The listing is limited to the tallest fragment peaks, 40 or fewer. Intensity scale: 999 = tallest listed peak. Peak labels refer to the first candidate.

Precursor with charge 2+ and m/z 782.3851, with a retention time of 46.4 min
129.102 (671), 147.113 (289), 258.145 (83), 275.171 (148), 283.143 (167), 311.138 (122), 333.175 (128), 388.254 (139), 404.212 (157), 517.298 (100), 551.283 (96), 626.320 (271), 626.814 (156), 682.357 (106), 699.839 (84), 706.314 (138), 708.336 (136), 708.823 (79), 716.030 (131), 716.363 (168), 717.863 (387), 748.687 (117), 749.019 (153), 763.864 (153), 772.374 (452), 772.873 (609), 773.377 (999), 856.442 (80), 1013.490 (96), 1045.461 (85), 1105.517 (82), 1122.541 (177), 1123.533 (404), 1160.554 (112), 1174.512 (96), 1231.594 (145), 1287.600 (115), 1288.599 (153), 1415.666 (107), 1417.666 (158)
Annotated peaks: 129.102 (y1-H2O), 147.113 (y1), 258.145 (y2-H2O), 333.175 (y3), 404.212 (y4), 551.283 (y5), 717.863 (y12++), 773.377 (precursor-H2O++), 1013.490 (b8), 1160.554 (b9), 1231.594 (b10), 1288.599 (b11), 1417.666 (b12)
Suggested sequence: EIRDEEQLFAGEK
Confidence in the match: high
Calculated mass: 1562.7577 Da
Precursor error: -1.3 ppm
Intensity explained: 43%
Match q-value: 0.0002
Source protein: Pre-mRNA-splicing factor ATP-dependent RNA helicase-like protein cdc28 (cdc28, Q10752)
Location: 258-270
Measured neutral mass: 1562.756 Da

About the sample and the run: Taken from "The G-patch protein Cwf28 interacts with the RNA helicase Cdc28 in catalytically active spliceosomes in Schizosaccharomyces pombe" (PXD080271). Organism of origin: Schizosaccharomyces pombe. Recorded for this sample: strain: h- cwf28-TAP::KanMX4; genotype: Cwf28 C-terminally TAP-tagged; material: tandem affinity purification eluate from cells; treatment: bait: Cwf28-TAP; medium: YE + 5S, 32 °C; extract: tandem affinity purification, tryptic digest. Protein cleavage by trypsin. Spectra were acquired by HCD fragmentation; the instrument was LTQ Orbitrap Elite.